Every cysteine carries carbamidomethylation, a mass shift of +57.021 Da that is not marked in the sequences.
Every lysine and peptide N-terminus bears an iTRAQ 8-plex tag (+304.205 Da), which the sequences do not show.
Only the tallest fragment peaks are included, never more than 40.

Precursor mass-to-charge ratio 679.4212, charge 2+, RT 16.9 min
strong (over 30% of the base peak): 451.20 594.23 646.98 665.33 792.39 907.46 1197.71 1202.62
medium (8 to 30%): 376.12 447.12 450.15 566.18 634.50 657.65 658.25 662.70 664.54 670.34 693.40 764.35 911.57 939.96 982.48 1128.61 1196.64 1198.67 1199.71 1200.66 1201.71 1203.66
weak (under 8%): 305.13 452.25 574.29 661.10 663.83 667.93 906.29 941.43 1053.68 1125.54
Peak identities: 376.12 -> b1; 447.12 -> b2; 451.20 -> y1; 452.25 -> y1 iso1; 566.18 -> y2 or a3; 594.23 -> b3; 665.33 -> y3; 670.34 -> p-H2O++; 693.40 -> b4; 764.35 -> y4; 792.39 -> b5; 907.46 -> b6; 911.57 -> y5; 982.48 -> y6
Candidate sequences:
- AAFVVDK	secure
Modifications: only the fixed ones
Chemical formula: C49[13C]14H104N14[15N]2O16
Monoisotopic mass: 1356.8227 Da
Error: +3.8 ppm
Backbone bonds with an ion: 6 of 6
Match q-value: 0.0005
Precursor neutral mass: 1356.828 Da
Residues whose order the peaks leave open: none

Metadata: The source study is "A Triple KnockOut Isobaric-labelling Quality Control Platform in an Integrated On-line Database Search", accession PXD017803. The sample was sourced from Saccharomyces cerevisiae. Proteins were subjected to digestion with trypsin. Peptide fragmentation: CID. MS2 resolution: low (0.5 m/z tolerance).